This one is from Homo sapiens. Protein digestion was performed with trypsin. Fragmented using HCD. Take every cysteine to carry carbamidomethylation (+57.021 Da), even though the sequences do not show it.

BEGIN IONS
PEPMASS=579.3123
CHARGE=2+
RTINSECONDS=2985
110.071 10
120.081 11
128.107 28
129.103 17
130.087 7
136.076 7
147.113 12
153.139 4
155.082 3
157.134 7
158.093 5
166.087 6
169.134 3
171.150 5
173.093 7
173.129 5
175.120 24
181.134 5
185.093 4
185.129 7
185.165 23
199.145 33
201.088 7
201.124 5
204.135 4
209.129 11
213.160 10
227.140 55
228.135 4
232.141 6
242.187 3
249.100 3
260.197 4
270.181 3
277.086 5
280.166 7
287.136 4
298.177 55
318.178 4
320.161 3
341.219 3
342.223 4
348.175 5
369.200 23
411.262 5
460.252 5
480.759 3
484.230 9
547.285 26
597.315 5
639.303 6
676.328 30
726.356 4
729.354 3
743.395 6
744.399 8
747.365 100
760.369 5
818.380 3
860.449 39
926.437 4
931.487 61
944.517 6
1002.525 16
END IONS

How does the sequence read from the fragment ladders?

The neutral mass of the precursor (m/z 579.3123, 2+) is 1156.610 Da.

The y ladder begins at 19.018 (water plus a proton) and is read from the C-terminus:
y1 175.120: +156.102 = R
y? 460.252: +285.132 = a gap, perhaps E + R, or V + W
y? 547.285: +87.033 = S
y? 676.328: +129.043 = E
y? 747.365: +71.037 = A
y? 860.449: +113.084 = L/I
y? 931.487: +71.038 = A
y? 1002.525: +71.038 = A
Spacing between the final y ion and MH+: 155.09 = L/I with the terminal +42.01

Start at 1.007 (a proton) and follow the b series from the N-terminus:
b? 227.140: +226.133 = residues not identified by this step
b? 298.177: +71.037 = A
b? 411.262: +113.085 = L/I

Result: (ac)-LAALAES[285.132]R, incomplete where a mass is shown. Read L as L or I.

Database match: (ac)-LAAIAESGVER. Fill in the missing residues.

285.132 Da is GVE, whose residues add up to 285.132.
Total: 1156.609 Da calculated, 1156.610 Da from the precursor.

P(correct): 99%
What each peak is: {"128.107": "a1", "157.134": "int(AI-CO)", "158.093": "y1-NH3", "173.093": "int(AE-CO)", "175.120": "y1", "185.129": "int(AI)", "199.145": "a2", "201.088": "int(AE)", "209.129": "b2-H2O", "227.140": "b2", "270.181": "a3", "280.166": "b3-H2O", "287.136": "y2-NH3", "298.177": "b3", "411.262": "b4", "460.252": "y4", "547.285": "y5", "676.328": "y6", "729.354": "y7-H2O", "747.365": "y7", "860.449": "y8", "931.487": "y9", "1002.525": "y10"}